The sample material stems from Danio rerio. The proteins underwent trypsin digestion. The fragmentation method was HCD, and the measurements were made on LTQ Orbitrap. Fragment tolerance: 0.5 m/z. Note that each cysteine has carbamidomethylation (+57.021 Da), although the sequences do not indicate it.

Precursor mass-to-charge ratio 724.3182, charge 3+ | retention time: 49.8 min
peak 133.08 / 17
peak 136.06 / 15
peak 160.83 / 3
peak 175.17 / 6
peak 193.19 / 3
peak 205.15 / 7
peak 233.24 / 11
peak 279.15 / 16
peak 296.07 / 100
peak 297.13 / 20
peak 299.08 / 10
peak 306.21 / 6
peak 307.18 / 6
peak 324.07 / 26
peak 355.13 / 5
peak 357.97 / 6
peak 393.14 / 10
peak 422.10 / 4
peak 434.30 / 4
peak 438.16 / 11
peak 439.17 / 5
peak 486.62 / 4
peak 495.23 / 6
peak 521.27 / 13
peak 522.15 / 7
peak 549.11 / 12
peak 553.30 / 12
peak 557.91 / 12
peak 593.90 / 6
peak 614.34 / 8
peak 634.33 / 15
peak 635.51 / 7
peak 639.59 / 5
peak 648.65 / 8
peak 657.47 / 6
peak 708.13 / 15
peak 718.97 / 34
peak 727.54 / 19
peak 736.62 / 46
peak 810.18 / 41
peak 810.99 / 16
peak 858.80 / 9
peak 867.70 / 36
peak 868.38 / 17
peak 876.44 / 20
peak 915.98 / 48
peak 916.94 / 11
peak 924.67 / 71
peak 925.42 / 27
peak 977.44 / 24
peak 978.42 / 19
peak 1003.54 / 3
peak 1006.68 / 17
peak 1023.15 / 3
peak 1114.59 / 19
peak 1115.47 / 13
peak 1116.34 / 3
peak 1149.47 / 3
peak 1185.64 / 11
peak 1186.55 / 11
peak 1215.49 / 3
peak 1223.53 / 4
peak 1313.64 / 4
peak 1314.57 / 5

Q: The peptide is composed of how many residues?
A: Residues: 18.

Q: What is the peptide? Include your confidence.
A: CYNDFGTQAHTNQIQSMR
Est. probability: 0.99
Close rivals: none found

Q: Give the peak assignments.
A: 133.08 = a1, 136.06 = imm(Y), 175.17 = y1, 296.07 = a2, 306.21 = y2, 324.07 = b2, 393.14 = y3, 438.16 = b3, 521.27 = y4, 553.30 = b4, 557.91 = y9²⁺, 634.33 = y5, 635.51 = y5 iso1, 657.47 = y11²⁺, 708.13 = y12²⁺, 727.54 = y13-H2O²⁺, 736.62 = y13²⁺, 810.18 = y14²⁺, 867.70 = y15²⁺, 876.44 = y7, 924.67 = y16²⁺, 977.44 = y8, 1114.59 = y9, 1115.47 = y9 iso1, 1185.64 = y10, 1313.64 = y11

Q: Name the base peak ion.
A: For m/z 296.07, the assignment is a2: the first 2 residues (CY), charge 1+, minus CO.

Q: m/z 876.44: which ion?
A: m/z 876.44 corresponds to y7, i.e. the last 7 residues (NQIQSMR), charge 1+.

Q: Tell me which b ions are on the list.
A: b2, b3 and b4.

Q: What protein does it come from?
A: Beta-crystallin A2 (cryba2b, Q45FX9), residues 176 to 193.